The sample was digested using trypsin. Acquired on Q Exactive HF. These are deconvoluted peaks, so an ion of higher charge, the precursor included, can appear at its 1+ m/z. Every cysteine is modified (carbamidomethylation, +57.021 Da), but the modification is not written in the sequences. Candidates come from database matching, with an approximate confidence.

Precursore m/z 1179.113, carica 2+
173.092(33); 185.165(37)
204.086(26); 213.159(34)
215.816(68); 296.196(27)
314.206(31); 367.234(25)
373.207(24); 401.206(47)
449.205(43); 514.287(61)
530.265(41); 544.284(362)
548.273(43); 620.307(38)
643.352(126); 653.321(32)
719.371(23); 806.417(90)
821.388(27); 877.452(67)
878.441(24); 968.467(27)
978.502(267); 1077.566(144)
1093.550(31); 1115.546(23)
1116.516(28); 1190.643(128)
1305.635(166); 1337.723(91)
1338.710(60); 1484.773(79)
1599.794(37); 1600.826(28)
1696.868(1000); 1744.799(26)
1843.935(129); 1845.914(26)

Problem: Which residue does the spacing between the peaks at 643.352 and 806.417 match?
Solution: Observed difference: 163.065. Matching residue: tyrosine (Y). Residue mass: 163.063.

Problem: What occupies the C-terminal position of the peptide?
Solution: Arginine (R).

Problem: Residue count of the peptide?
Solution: 21 residues.

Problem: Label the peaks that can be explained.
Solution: internal TA = 173.09; a(2)+ = 185.17; b(2)+ = 213.16; b(3)-H2O+ = 296.20; b(3)+ = 314.21; b(4)-H2O+ = 367.23; internal TAEF = 449.21; b(5)+ = 514.29; y(5)+ = 544.28; internal PDFFL = 620.31; y(6)+ = 643.35; internal PDFFLV = 719.37; y(7)+ = 806.42; y(8)+ = 877.45; y(9)+ = 978.50; y(10)+ = 1077.57; y(11)+ = 1190.64; y(12)+ = 1337.72; y(13)+ = 1484.77; y(15)+ = 1696.87; y(16)+ = 1843.94

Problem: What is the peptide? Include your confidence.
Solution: VITAEFPDFFLVTAYVPNASR
How sure: very high, 99%